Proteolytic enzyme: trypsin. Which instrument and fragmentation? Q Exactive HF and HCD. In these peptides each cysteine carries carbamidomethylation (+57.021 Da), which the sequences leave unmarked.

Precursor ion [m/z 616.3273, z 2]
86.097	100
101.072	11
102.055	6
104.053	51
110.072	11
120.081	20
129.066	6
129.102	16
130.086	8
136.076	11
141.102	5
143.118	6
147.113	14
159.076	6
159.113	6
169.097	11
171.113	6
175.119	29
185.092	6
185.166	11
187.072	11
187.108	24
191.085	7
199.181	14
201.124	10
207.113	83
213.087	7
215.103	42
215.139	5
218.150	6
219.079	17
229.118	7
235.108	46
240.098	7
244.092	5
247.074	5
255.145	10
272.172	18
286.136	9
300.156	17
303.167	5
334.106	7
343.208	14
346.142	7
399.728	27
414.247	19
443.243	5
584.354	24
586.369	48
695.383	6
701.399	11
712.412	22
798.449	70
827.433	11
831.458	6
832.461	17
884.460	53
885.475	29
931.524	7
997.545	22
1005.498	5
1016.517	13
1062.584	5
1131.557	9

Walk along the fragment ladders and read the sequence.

Precursor m/z = 616.3273, charge = 2+, neutral mass = 1230.640 Da.

y-ion ladder, read starting at the C-terminus, from H2O plus a proton (19.018):
y1 175.119: +156.101 = R
y2 272.172: +97.053 = P
y3 343.208: +71.036 = A
y4 414.247: +71.039 = A
y6 584.354: +170.107 = maybe A + V, or G + L/I; order not shown
y7 712.412: +128.058 = Q
y8 827.433: +115.021 = D
y9 884.460: +57.027 = G
y10 997.545: +113.085 = L/I
From the last y ion to the intact peptide (MH+): 234.10 = maybe A + Y, or F + S, or H + P; order not shown

What the steps support is [234.10]LGDQ[170.107]AAPR; they leave the rest open. L is written for L/I.

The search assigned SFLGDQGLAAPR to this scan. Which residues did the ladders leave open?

SF accounts for the 234.10 gap (calc. 234.100).
GL accounts for the 170.107 gap (calc. 170.106).
The peptide's calculated mass is 1230.636 Da.

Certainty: 99%
Explained peaks: imm L/I at 86.097, a2 at 207.113, y9 at 884.460, b2 at 235.108, y1 at 175.119, y6 at 584.354, y10 at 997.545, y7 at 712.412, imm F at 120.081, y4 at 414.247, y2 at 272.172, y3 at 343.208, imm Q at 101.072, int(AP) at 169.097, y8 at 827.433, y2-17 at 255.145, int(LG-28) at 143.118, int(LG) at 171.113, y7-17 at 695.383, int(DQ) at 244.092, int(AP-28) at 141.102